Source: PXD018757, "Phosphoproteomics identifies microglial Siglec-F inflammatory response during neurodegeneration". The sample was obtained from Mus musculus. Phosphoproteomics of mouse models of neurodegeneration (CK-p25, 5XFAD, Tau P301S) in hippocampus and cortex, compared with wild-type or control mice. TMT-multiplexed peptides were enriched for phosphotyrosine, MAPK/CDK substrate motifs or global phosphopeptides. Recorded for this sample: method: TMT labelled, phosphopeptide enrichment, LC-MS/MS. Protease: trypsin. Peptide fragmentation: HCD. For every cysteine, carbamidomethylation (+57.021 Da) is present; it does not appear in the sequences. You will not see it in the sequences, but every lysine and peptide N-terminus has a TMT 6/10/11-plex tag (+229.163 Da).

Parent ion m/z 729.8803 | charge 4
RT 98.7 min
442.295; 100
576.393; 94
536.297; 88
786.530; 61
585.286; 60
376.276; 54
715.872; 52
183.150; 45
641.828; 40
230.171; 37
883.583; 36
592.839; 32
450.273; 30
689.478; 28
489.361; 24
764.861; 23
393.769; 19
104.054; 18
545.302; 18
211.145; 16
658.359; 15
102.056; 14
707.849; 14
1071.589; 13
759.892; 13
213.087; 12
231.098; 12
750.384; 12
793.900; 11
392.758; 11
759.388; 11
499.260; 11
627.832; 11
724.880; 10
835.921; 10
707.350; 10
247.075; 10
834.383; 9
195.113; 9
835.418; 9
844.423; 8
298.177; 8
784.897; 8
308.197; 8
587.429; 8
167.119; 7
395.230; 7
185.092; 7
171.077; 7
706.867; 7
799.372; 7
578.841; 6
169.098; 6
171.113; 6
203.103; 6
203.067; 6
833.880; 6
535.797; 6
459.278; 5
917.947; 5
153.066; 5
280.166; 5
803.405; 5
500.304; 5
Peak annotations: 376.28 (y1 +K), 489.36 (y2 +I), 576.39 (y3 +S), 689.48 (y4 +I), 786.53 (y5 +P), 393.77 (y5^2), 883.58 (y6 +P), 442.30 (y6^2), 587.43 (b1 +K), 499.26 (b5^2), 585.29 (b7^2 +GD), 641.83 (b8^2 +I), 707.35 (b9^2 +M), 764.86 (b10^2 +D), 392.76 (b4-H3PO4^2), 450.27 (b5-H3PO4^2), 1071.59 (b7-H3PO4), 536.30 (b7-H3PO4^2), 592.84 (b8-H3PO4^2), 658.36 (b9-H3PO4^2), 715.87 (b10-H3PO4^2), 759.39 (b11-H3PO4^2), 799.37 (b11-H2O^2), 917.95 (b14-H3PO4^2), 167.12 (PP-CO internal), 183.15 (PI-CO internal), 195.11 (PP internal), 203.07 (DS internal), 203.10 (TE-CO internal), 211.15 (PI internal), 213.09 (TE-H2O internal), 231.10 (TE internal), 247.08 (MD internal), 280.17 (PIS-H2O internal), 298.18 (PIS internal), 308.20 (PPI internal), 395.23 (PPIS internal), 102.06 (immonium E), 104.05 (immonium M), 230.17 (tag ion), 707.85 (b9^2 M+1), 759.89 (b11-H3PO4^2 M+1)
Possible peptides:
1. KAGS[+79.9663]DGDIMDSSTETPPISIK (confidence 0.99)
Formula: C113[13C]12H210N26[15N]3O45PS
Precursor mass error: +3.9 ppm
Explained intensity: 86%
Bond coverage: 12 of 20
Protein: Capping protein, Arp2/3 and myosin-I linker protein 2 (Carmil2, Q3V3V9)
Protein's organism: Mus musculus
Observed mass: 2915.492 Da